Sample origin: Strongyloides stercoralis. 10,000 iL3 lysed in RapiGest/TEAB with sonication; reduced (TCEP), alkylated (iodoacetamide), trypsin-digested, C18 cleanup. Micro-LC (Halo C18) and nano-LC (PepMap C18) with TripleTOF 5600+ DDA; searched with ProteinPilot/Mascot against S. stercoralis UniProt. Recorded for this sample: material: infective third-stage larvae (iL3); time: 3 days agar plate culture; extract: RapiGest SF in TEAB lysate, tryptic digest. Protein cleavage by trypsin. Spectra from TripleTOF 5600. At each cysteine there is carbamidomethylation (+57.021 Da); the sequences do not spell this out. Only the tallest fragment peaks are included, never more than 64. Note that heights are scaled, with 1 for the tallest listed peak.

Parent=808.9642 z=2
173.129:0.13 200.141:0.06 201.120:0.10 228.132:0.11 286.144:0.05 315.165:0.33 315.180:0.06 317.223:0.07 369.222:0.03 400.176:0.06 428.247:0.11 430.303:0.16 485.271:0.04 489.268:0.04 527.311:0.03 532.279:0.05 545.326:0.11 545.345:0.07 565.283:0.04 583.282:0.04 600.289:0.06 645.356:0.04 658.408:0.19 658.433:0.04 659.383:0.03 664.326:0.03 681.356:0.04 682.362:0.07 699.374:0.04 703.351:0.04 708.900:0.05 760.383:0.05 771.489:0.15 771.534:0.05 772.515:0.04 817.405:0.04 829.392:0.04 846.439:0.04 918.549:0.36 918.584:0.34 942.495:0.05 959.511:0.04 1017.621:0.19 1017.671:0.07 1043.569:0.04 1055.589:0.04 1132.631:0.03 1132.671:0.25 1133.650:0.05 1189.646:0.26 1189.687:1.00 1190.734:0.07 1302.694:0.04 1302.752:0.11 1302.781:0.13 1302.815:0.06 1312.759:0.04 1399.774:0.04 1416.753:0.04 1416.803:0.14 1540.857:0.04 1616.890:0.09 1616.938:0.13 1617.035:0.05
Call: SLNLGDVFILDLGLK 99%
Mods: none
Calculated monoisotopic mass: 1615.9185 Da
Precursor mass error: -2.9 ppm
Intensity explained: 65%
Cleavages seen: 11 of 14
Fragment ions:
* 173.13 = a2
* 200.14 = int. LN-28
* 201.12 = b2
* 228.13 = int. LN
* 315.17 = b3
* 317.22 = y3
* 428.25 = b4
* 430.30 = y4
* 485.27 = b5
* 489.27 = int. FILD
* 527.31 = y5-18
* 545.33 = y5
* 583.28 = b6-17
* 600.29 = b6
* 658.41 = y6
* 681.36 = b7-18
* 699.37 = b7
* 708.90 = y13^2
* 771.49 = y7
* 829.39 = b8-17
* 846.44 = b8
* 918.55 = y8
* 942.50 = b9-17
* 959.51 = b9
* 1017.62 = y9
* 1055.59 = b10-17
* 1132.67 = y10
* 1189.69 = y11
* 1302.78 = y12
* 1399.77 = y13-17
* 1416.80 = y13